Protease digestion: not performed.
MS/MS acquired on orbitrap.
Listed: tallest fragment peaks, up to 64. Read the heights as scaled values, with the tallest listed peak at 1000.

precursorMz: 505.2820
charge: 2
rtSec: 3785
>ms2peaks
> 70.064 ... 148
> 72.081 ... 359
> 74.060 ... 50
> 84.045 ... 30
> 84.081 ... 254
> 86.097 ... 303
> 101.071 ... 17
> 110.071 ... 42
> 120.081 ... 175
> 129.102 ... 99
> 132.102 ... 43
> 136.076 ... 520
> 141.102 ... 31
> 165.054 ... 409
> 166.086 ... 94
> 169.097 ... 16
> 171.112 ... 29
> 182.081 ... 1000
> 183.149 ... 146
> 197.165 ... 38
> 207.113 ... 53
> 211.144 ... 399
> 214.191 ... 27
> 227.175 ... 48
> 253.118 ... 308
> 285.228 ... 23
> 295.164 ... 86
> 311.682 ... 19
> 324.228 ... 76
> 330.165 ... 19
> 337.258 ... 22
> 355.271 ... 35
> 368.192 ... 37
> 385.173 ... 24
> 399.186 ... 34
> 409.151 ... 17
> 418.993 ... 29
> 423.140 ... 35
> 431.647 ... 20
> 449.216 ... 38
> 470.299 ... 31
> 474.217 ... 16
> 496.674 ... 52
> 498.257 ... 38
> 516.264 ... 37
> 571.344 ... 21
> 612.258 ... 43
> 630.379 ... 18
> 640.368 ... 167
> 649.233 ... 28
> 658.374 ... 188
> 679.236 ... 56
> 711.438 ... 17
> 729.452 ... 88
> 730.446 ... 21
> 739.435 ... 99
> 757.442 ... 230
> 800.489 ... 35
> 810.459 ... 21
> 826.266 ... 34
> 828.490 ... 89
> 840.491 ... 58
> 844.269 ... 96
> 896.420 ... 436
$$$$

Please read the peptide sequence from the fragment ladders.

The neutral mass is 1008.549 Da for the 2+ precursor at m/z 505.2820.

b-ion series, N-terminus onward, starting at 1.007 (a proton):
b ion 355.271: +354.264 = unidentified residues
b ion 470.299: +115.028 = D
b ion 571.344: +101.045 = T
b ion 658.374: +87.030 = S
b ion 757.442: +99.068 = V
b ion 828.490: +71.048 = A
Step from the last b ion to MH+ less water: 163.06 = Y

Sequence with mass gaps: <gap 354.264>DTSVAY.

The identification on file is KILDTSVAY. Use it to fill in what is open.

KIL accounts for the 354.264 gap (calc. 354.263).
Peptide mass: 1008.549 Da (calculated).

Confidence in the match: 99%
Assigned peaks:
- immonium V, 72.081
- immonium T, 74.060
- immonium K-NH3, 84.081
- immonium L/I, 86.097
- immonium Y, 136.076
- internal-VA, 171.112
- y1, 182.081
- a2, 214.191
- internal-IL, 227.175
- y2, 253.118
- internal-LDT, 330.165
- b3-H2O, 337.258
- b3, 355.271
- b4, 470.299
- b5, 571.344
- a6, 630.379
- b6-H2O, 640.368
- b6, 658.374
- a7, 729.452
- b7-H2O, 739.435
- b7, 757.442
- a8, 800.489
- b8-H2O, 810.459
- b8, 828.490